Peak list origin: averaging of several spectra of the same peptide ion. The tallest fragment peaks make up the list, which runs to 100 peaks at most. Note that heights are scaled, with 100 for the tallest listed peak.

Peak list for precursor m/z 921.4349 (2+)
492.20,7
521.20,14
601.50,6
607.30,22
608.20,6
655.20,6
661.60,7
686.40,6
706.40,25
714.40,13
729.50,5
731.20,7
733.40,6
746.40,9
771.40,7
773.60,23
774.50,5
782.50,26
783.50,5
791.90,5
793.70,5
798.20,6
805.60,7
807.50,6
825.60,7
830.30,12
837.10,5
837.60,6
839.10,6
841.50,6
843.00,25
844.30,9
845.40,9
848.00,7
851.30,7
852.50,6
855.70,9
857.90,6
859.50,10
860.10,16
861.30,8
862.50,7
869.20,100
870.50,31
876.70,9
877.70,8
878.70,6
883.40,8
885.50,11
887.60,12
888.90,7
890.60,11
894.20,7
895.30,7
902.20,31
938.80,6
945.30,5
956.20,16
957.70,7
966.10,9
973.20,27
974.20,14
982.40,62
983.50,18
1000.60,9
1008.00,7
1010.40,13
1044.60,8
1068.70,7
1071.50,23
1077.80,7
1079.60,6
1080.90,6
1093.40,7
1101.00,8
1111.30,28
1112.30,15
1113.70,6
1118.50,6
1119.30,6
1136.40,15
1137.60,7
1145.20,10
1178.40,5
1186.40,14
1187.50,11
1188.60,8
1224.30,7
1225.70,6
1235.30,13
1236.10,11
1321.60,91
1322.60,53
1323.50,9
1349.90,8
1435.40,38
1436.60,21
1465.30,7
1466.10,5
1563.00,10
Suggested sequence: FMQNPLEIYVDDETK - 99%
Species: Schizosaccharomyces pombe
Fragment matches: 492.20 is y4 | 607.30 is y5 | 706.40 is y6 | 869.20 is y7 | 982.40 is y8 | 1111.30 is y9 | 1321.60 is y11 | 1435.40 is y12 | 782.50 is y13++ | 521.20 is b4 | 731.20 is b6 | 860.10 is b7 | 973.20 is b8 | 1136.40 is b9 | 1235.30 is b10 | 851.30 is y7-H2O | 1093.40 is y9-H2O | 956.20 is b8-NH3 | 1118.50 is b9-H2O | 1119.30 is b9-NH3 | 608.20 is y5 13C | 974.20 is b8 13C | 983.50 is y8 13C | 1112.30 is y9 13C | 1137.60 is b9 13C | 1322.60 is y11 13C | 1436.60 is y12 13C

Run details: The biological source of the sample is Schizosaccharomyces pombe. Fragmentation mode: CID. The fragment scans are low resolution (about ±0.5 m/z).